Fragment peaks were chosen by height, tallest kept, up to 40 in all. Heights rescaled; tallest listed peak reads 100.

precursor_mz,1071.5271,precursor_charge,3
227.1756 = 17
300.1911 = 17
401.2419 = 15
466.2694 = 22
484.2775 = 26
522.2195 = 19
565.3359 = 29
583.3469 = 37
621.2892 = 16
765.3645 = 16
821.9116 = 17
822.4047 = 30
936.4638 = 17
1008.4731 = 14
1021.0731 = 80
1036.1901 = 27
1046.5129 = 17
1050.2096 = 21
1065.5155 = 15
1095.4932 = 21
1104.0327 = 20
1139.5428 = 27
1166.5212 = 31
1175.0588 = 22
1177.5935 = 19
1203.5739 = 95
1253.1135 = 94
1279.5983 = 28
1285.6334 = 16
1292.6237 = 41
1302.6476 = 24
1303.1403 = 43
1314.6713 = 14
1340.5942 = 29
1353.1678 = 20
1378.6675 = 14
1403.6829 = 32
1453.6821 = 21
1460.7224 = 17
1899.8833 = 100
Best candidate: SAVANAEHNLGLDPASLVISSASADM[Oxidation]GPSMKR 50% / SAVANAEHNLGLDPASLVISSASADMGPSM[Oxidation]KR 40%
The site of the modification is ambiguous.
Neutral mass: 3211.559 Da
Peak annotations (top candidate):
y7+ 822.40
y9+ 1008.47
y10+ 1095.49
y11+ 1166.52
y13+ 1340.59
y14+ 1453.68
y25++ 1285.63
b12+ 1177.59
b13+ 1292.62
b15+ 1460.72
b11-H2O+ 1046.51
b16-H2O++ 765.36
b17-H2O++ 821.91
p-H2O+++ 1065.52
int(SLV) 300.19

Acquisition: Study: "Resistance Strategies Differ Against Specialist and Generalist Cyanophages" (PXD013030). Experimental condition: organism: Synechococcus; treatment: cyanophage infection. Cleaved with trypsin. MS instrument: Q Exactive | fragmentation: HCD.